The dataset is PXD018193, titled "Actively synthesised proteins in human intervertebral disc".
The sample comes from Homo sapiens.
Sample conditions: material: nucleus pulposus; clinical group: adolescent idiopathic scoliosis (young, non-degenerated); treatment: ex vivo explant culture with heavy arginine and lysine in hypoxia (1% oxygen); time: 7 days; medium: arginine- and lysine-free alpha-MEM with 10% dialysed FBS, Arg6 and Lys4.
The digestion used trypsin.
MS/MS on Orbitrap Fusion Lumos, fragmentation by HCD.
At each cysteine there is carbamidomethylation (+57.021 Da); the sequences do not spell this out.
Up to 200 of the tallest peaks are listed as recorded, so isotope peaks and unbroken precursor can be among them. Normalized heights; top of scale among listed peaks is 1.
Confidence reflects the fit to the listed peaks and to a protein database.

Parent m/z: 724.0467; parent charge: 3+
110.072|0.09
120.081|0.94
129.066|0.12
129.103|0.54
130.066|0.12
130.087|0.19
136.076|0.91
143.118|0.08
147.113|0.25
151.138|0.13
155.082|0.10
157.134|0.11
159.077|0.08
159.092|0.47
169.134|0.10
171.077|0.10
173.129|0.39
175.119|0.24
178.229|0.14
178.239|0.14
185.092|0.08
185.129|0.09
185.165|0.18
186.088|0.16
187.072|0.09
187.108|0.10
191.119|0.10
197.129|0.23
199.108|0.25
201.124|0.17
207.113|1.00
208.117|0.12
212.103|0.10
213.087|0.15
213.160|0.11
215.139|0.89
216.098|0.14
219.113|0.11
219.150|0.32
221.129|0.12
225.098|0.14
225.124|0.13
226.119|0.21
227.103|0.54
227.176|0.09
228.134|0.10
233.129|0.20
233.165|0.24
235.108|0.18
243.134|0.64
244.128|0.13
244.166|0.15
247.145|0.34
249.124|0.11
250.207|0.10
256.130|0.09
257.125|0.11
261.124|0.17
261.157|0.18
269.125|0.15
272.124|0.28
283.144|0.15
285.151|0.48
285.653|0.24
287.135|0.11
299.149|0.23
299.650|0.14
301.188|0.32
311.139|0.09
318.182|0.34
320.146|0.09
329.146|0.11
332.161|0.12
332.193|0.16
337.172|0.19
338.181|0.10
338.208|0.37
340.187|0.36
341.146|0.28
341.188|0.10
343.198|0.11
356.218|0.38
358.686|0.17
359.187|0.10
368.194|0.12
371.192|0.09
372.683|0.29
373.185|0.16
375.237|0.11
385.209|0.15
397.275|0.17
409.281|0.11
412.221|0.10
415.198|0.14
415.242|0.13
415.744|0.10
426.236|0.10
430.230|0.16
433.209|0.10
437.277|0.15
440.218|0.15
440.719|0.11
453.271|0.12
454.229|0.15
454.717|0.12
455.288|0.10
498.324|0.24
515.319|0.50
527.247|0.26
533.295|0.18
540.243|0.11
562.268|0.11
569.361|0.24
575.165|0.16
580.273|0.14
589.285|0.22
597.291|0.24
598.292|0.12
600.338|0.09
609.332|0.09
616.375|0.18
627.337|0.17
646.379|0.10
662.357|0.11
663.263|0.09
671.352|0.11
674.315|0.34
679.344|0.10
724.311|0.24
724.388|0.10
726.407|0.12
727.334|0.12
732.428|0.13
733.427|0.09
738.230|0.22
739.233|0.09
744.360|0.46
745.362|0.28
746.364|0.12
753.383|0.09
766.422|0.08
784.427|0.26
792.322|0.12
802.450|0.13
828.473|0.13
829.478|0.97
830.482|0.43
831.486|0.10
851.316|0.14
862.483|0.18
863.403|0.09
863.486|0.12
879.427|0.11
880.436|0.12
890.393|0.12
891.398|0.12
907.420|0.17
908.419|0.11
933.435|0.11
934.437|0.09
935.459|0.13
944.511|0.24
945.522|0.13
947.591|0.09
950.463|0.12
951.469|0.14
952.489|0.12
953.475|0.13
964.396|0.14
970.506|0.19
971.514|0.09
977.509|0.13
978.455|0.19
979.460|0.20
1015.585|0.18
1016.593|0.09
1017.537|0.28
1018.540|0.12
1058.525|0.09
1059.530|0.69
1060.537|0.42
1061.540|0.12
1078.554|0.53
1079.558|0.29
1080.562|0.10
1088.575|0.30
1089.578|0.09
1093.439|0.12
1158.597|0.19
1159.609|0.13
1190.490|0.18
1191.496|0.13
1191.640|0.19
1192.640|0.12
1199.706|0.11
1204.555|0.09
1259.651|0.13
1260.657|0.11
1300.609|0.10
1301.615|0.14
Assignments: 151.138 -> y1, 250.207 -> y2, 397.275 -> y3, 498.324 -> y4, 569.361 -> y5, 732.428 -> y6, 829.478 -> y7, 415.242 -> y7++, 944.511 -> y8, 1059.530 -> y9, 1158.597 -> y10, 1259.651 -> y11, 243.134 -> b2, 356.218 -> b3, 455.288 -> b4, 627.337 -> b6, 726.407 -> b7, 225.124 -> b2-H2O, 338.208 -> b3-H2O, 437.277 -> b4-H2O, 609.332 -> b6-H2O, 215.139 -> a2, 269.125 -> int. GQT-H2O, 272.124 -> int. VGD, 287.135 -> int. GQT, 329.146 -> int. GDVG, 332.161 -> int. PYA, 371.192 -> int. VGDV, 385.209 -> int. LVGD, 433.209 -> int. PYAT, 679.344 -> int. PYATFV, 120.081 -> F immonium, 136.076 -> Y immonium, 415.744 -> y7++ isotope, 733.427 -> y6 isotope, 830.482 -> y7 isotope, 831.486 -> y7 2nd isotope, 945.522 -> y8 isotope, 1060.537 -> y9 isotope, 1061.540 -> y9 2nd isotope, 1159.609 -> y10 isotope, 1260.657 -> y11 isotope
Hits:
1. EILVGDVGQTVDDPYATFVK(+4) (prob. 0.99)
Mods: a SILAC label on K20
Molecular formula: C98H148[2H]4N22O33
Mass error: +1.8 ppm
Explained intensity: 29%
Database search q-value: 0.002
Protein match: Cofilin-1 (CFL1, P23528)
Residues: 54-73
Species: Homo sapiens
Observed mass: 2169.118 Da
Residues the ladder does not order: E1-I2, G5-D6, G8-Q9